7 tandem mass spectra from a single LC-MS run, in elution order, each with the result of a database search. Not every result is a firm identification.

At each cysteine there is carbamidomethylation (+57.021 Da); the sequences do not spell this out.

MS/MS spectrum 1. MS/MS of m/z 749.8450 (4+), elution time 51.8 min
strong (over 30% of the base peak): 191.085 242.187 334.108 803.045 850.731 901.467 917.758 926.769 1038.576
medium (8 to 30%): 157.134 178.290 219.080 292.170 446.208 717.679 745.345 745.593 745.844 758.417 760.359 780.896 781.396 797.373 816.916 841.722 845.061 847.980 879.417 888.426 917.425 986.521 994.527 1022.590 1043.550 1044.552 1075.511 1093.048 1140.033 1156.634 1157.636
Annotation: none made
Likeliest peptide: none found
Precursor neutral mass: 2995.351 Da

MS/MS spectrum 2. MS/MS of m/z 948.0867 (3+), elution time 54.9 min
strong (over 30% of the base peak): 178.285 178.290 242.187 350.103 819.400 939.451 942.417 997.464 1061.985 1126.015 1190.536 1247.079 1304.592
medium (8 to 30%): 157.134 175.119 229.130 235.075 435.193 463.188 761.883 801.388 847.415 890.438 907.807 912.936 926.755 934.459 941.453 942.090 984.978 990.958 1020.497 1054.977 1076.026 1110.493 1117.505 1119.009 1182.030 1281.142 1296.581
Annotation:
mz,ion
235.08,b2+
350.10,b3+
435.19,a4+
463.19,b4+
926.76,p-CH4SO+++
942.09,p-H2O+++
942.42,p-NH3+++
997.46,y16++
1061.99,y17++
1117.51,y18-NH3++
1126.02,y18++
1182.03,y19-NH3++
1190.54,y19++
1247.08,y20++
1304.59,y21++
Likeliest peptide: SM(ox)DLEQECEQLRE(me)ELNETNSETK
Conf.: unlikely, 5%
Close rivals: SM(ox)DLEQECE(me)QLREELNETNSETK [unlikely, 5%]; SM(ox)DLEQECEQLREE(me)LNETNSETK [unlikely, 5%]; SM(ox)DLEQECEQLREELNETNSE(me)TK [unlikely, 5%]
Precursor neutral mass: 2841.238 Da

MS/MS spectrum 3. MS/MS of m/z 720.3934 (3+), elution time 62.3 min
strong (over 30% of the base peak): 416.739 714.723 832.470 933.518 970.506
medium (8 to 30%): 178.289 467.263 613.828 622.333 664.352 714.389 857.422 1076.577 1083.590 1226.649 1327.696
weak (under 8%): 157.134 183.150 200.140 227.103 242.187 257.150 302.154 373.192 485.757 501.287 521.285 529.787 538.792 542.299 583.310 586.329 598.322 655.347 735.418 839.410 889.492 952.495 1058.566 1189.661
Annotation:
mz,ion
200.14,int AK
257.15,int IE(me)
302.15,b3+
373.19,b4+
416.74,y7++
467.26,y8++
485.76,b10++
501.29,b5+
521.29,y4+
529.79,y9-H2O++
538.79,y9++
542.30,b11++
583.31,int PDGSII
586.33,y10-H2O++
613.83,b12++
622.33,y5+
655.35,b13-H2O++
664.35,b13++
714.39,p-H2O+++
714.72,p-NH3+++
735.42,y6+
832.47,y7+
839.41,b9-H2O+
857.42,b9+
933.52,y8+
952.50,b10-H2O+
970.51,b10+
1058.57,y9-H2O+
1076.58,y9+
1083.59,b11+
1189.66,y10+
1226.65,b12+
1327.70,b13+
Likeliest peptide: GLMAKPDGSIIE(me)TPITANFR(me)
Conf.: probable, 90%
Close rivals: none
Modified residues: methylation on E12 and methylation on R20
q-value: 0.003
Source protein: DNA-directed RNA polymerase subunit beta' (rpoC, P0A8T8)
Precursor neutral mass: 2158.158 Da

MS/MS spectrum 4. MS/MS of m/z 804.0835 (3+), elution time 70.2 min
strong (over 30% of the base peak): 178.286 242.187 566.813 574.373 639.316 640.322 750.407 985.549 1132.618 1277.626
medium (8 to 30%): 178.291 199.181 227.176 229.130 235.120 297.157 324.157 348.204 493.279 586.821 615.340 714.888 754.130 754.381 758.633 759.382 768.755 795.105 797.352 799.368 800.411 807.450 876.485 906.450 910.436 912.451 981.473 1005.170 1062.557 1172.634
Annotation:
mz,ion
639.32,y12++
1132.62,b10+
1277.63,y12+
Likeliest peptide: QAVAYLEPFIEASKEQGKTN(deam)GK as its M+1 isotope
Conf.: unlikely, 25%
Close rivals: LYIERSLSVNTAAAGGNASLMTIG as its M+1 isotope [unlikely, 5%]
Precursor neutral mass: 2409.229 Da (M+1 peak)

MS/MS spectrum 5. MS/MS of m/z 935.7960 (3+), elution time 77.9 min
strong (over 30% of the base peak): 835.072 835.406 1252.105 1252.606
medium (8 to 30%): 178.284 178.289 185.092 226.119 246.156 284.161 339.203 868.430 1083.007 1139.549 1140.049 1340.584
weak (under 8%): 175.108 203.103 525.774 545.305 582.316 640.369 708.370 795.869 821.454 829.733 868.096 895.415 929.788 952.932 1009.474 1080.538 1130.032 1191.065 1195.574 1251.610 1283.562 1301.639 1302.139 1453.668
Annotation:
mz,ion
175.11,a2+
185.09,b2-H2O+
203.10,b2+
246.16,y2+
284.16,b3-H2O+
339.20,int PQI
545.31,y5+
640.37,b6+
708.37,y6+
821.45,y7+
835.41,y22+++
868.43,y23+++
929.79,p-H2O+++
1140.05,y20++
1195.57,y21-NH3++
1252.61,y22++
1302.14,y23++
Likeliest peptide: TTVPQIFIDAQH(ox)IGGCDDLYALDAR
Conf.: unlikely, 35%
Close rivals: none
Precursor neutral mass: 2804.366 Da

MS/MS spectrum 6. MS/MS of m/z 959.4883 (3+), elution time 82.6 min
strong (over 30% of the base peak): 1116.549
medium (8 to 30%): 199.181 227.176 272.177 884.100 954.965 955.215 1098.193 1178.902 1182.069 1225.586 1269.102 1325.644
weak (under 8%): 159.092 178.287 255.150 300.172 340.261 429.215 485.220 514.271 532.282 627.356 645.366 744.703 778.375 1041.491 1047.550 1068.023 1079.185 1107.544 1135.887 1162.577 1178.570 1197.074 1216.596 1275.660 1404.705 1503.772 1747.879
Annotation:
mz,ion
199.18,a2+
227.18,b2+
340.26,b3+
485.22,int PGCAV
627.36,b6-H2O+
645.37,b6+
778.38,y6+
884.10,y24+++
1047.55,y9+
1068.02,y19++
1107.54,y20-H2O++
1116.55,y20++
1162.58,y10+
1182.07,y21++
1225.59,y22++
1269.10,y23++
1275.66,y11+
1325.64,y24++
1404.71,y12+
1503.77,y13+
1747.88,y15+
Likeliest peptide: ILLSSMPGCAVTE(me)VEIDGVLHE(me)YSTK
Conf.: probable, 85%
Close rivals: none
Modified residues: methylation on E13 and methylation on E22
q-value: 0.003
Source protein: DNA-directed RNA polymerase subunit alpha (rpoA, P0A7Z6)
Precursor neutral mass: 2875.443 Da

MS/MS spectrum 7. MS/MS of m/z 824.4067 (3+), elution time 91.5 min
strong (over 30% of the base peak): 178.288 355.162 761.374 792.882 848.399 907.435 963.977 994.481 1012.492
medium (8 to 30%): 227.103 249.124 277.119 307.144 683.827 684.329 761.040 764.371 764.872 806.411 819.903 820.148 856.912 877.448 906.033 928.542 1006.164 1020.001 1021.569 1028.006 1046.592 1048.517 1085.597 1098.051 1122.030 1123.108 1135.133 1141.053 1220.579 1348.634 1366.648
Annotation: none made
Likeliest peptide: no peptide assigned
Precursor neutral mass: 2470.198 Da

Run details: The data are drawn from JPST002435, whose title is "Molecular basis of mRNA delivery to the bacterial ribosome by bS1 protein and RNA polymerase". Species: Escherichia coli. Conditions of this sample: fraction: peptide SEC fraction 7. The proteins underwent trypsin digestion. Fragmentation was carried out by HCD, with Orbitrap Fusion Lumos as the instrument.